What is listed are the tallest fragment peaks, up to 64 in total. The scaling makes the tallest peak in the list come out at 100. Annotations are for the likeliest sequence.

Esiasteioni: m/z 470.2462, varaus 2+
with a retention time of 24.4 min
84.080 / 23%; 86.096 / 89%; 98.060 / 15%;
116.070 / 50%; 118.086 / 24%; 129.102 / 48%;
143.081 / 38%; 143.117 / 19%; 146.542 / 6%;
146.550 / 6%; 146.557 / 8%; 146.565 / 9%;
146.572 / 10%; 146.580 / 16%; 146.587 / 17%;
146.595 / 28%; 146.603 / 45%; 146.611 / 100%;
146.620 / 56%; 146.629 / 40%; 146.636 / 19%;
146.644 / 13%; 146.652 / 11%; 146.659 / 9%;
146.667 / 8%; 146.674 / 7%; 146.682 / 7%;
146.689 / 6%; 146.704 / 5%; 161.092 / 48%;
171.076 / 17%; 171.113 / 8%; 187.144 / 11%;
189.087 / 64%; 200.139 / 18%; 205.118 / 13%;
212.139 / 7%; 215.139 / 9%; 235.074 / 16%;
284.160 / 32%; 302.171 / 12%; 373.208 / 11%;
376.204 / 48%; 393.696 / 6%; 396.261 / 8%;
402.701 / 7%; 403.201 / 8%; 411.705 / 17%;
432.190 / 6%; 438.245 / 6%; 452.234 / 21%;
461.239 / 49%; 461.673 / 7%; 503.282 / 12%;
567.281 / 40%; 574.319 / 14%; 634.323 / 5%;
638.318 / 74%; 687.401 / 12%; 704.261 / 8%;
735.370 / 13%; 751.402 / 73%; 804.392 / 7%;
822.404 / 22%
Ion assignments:
118.09 → y1 +V
205.12 → y2 +S
567.28 → y5 +KM[Oxidation]S
638.32 → y6 +A
751.40 → y7 +L
376.20 → y7^2+
189.09 → b2 +ST
302.17 → b3 +L
373.21 → b4 +A
735.37 → b7 +KM[Oxidation]S
822.40 → b8 +S
411.71 → b8^2+
503.28 → y5-64
574.32 → y6-64
687.40 → y7-64
171.08 → b2-18
284.16 → b3-18
804.39 → b8-18
402.70 → b8-18^2+
161.09 → a2
438.25 → precursor-64^2+
461.24 → precursor-18^2+
187.14 → int(TL-28)
200.14 → int(AK)
215.14 → int(TL)
235.07 → int(M[Oxidation]S)
84.08 → imm(K-17)
86.10 → imm(L/I)
Interpretation: STLAKM[Oxidation]SSV 0.99
Precursor mass error: +3.8 ppm; Explained intensity: 53%; Bond coverage: 5 of 8; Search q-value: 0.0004; From protein: COMM domain-containing protein 4 (COMMD4, Q9H0A8); Protein positions: 20-28; Taxon: Homo sapiens; Order not fixed by the main ion series: S1-T2, K5-S7

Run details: Species of origin: Homo sapiens. The sample: run type: fraction series; strain: SK-N-MC expressing HLA-A*02:01; material: cells; health: Ewing sarcoma; treatment: interferon gamma; dose: 100 IU/mL; time: 24 h; extract: HLA class I peptides (bb7.2 immunoprecipitation); fraction: 4. Proteolytic digestion was not part of the sample preparation. Acquisition: HCD on Orbitrap Fusion.